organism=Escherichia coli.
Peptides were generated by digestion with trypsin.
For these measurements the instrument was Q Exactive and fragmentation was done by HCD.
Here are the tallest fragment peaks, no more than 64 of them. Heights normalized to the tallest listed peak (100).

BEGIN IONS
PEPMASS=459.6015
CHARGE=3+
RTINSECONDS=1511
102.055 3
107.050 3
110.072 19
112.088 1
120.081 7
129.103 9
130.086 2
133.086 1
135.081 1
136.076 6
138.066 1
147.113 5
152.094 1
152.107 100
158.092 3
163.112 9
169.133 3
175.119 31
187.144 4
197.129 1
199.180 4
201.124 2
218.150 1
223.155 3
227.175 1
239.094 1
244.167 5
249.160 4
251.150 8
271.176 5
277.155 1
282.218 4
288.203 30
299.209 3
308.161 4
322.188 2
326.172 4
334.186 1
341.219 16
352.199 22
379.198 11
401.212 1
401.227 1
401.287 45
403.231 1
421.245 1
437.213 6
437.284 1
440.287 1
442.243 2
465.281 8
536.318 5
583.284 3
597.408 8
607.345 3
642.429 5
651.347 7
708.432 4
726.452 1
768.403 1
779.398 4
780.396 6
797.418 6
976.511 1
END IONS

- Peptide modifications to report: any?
  Yes. Mods: crotonylation on K8.

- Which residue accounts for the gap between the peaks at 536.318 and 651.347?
  The residue mass of aspartate (D) is 115.027, which matches the gap of 115.029.

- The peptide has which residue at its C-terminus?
  R, that is, arginine.

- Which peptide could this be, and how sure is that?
  TLHLADEK(+68.03)LIR
Conf.: 99%
Lower-ranked matches: -

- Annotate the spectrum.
  175.119 y(1) +R; 288.203 y(2) +I; 401.287 y(3) +L; 597.408 y(4) +K(+68.03); 299.209 y(4)++; 726.452 y(5) +E; 421.245 y(6)++ +D; 352.199 b(3) +TLH; 465.281 b(4) +L; 536.318 b(5) +A; 651.347 b(6) +D; 780.396 b(7) +E; 976.511 b(8) +K(+68.03); 158.092 y(1)-NH3; 271.176 y(2)-NH3; 197.129 b(2)-H2O; 334.186 b(3)-H2O; 187.144 a(2); 437.284 a(4); 199.180 internal LI-CO; 223.155 internal LH-CO; 227.175 internal LI; 251.150 internal LH; 308.161 internal EK(+68.03)-H2O; 322.188 internal HLA; 326.172 internal EK(+68.03); 437.213 internal HLAD; 102.055 imm. E; 110.072 imm. H; 112.088 imm. R-NH3

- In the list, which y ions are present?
  y1, y2, y3, y4, y5 and y6.

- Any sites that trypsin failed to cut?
  No site was missed.